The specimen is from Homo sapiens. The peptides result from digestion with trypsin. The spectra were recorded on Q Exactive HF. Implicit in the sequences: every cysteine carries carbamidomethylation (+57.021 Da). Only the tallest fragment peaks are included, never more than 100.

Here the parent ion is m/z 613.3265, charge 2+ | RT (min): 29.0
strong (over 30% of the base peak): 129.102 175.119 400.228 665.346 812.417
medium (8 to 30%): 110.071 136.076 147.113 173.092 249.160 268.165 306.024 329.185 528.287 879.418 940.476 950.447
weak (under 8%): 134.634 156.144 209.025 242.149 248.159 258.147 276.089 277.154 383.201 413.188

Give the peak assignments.
400.228 → y(3)+
812.417 → y(6)+
665.346 → y(5)+
175.119 → y(1)+
940.476 → y(7)+
528.287 → y(4)+
110.071 → Imm-H
173.092 → b(2)+
268.165 → b(3)-H2O+
242.149 → internal IQ
383.201 → y(3)-NH3+

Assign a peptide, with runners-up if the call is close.
ATIQFHQPQR (99%)